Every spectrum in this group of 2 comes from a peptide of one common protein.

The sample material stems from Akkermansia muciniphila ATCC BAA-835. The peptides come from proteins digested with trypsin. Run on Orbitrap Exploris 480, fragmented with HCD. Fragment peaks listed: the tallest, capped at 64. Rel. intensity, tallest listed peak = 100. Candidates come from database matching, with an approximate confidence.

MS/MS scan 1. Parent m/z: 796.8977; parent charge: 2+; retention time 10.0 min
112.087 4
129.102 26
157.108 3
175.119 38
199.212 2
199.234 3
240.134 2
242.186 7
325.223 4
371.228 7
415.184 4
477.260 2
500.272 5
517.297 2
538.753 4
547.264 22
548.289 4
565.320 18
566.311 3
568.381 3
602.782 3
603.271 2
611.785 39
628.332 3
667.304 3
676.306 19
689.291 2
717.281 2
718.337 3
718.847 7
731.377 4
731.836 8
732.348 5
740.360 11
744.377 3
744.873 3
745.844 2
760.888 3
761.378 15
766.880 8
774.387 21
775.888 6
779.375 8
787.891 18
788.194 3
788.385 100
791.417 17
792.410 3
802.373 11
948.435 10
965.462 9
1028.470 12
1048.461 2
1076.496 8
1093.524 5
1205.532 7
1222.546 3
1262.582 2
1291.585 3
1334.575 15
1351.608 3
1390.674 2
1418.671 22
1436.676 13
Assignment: LKEEQC[Propionamide]PEAYRR
Conf.: 0.90
Alternatives: nothing close
Marked peaks: 175.119: y1, 565.320: y4, 791.417: y6, 965.462: y7, 1093.524: y8, 547.264: y8^2+, 611.785: y9^2+, 1351.608: y10, 676.306: y10^2+, 740.360: y11^2+, 242.186: b2, 371.228: b3, 500.272: b4, 628.332: b5, 802.373: b6, 1028.470: b8, 1262.582: b10, 1418.671: b11, 157.108: y1-H2O, 477.260: y3-NH3, 548.289: y4-NH3, 774.387: y6-NH3, 948.435: y7-NH3, 1076.496: y8-NH3, 538.753: y8-NH3^2+, 1205.532: y9-NH3, 602.782: y9-H2O^2+, 603.271: y9-NH3^2+, 1334.575: y10-NH3, 667.304: y10-H2O^2+, 731.836: y11-NH3^2+, 1390.674: a11, 787.891: prec-H2O^2+, 788.385: prec-NH3^2+, 112.087: imm R-NH3

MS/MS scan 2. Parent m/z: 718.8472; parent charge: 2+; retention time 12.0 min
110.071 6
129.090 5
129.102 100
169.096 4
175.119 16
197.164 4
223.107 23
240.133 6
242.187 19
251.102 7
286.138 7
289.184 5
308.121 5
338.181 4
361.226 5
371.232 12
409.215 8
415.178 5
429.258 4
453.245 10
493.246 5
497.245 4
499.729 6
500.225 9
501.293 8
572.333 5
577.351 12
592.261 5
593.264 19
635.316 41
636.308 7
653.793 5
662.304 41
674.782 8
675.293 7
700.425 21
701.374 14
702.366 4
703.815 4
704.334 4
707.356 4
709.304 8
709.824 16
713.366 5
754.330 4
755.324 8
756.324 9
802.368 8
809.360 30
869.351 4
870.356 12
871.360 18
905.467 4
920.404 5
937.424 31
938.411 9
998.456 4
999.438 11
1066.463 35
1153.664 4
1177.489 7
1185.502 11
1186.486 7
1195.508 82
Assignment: LKEEQC[Propionamide]PEAYR
Conf.: 0.90
Alternatives: nothing close
Marked peaks: 175.119: y1, 338.181: y2, 409.215: y3, 635.316: y5, 809.360: y6, 937.424: y7, 1066.463: y8, 1195.508: y9, 662.304: y10^2+, 242.187: b2, 371.232: b3, 802.368: b6, 920.404: y7-NH3, 1177.489: y9-H2O, 653.793: y10-NH3^2+

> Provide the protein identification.
Aminoglycoside phosphotransferase domain-containing protein (Amuc_0030, B2UL88).

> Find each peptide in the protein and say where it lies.
LKEEQCPEAYR (76-86), LKEEQCPEAYRR (76-87).

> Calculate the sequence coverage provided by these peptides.
12 of 364 residues, which is 3%.